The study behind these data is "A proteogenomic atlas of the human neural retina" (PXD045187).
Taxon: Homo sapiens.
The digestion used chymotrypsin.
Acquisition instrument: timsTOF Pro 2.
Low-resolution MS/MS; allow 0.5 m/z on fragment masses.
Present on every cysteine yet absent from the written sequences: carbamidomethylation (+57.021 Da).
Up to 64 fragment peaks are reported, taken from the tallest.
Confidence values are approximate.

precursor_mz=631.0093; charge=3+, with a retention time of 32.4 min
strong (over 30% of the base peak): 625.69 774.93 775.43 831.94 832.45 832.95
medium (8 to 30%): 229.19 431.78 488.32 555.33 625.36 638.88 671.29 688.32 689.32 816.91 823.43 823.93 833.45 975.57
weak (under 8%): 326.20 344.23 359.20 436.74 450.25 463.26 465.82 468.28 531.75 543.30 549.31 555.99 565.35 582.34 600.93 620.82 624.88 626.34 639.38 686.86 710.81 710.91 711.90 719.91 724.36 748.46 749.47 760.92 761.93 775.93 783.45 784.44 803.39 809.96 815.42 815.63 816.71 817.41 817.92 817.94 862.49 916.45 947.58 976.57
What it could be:
1) LIRDHINLPGFSGQNPL (prob. 99%)
Mods: none | Formula: C85H135N25O24 | Precursor error: -2.7 ppm | Bond coverage: 8 of 16 | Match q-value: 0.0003 | Protein: Purine nucleoside phosphorylase (PNP, P00491) | Position in protein: 131-147 | Measured neutral mass: 1890.006 Da | Stretches of unproven order: L1-I6, P9-G10, S12-G13, P16-L17
Labelled peaks: y2 = 229.19; b7 2+ = 431.78; b8 2+ = 488.32; b15 3+ = 555.33; b10 2+ = 565.35; parent-H2O 3+ = 625.36; b11 2+ = 638.88; y13-H2O 2+ = 688.32; b13 2+ = 710.91; b6 = 748.46; b14 2+ = 774.93; b15 2+ = 831.94; b7 = 862.49; y9 = 916.45; b8 = 975.57; b8 M+1 = 976.57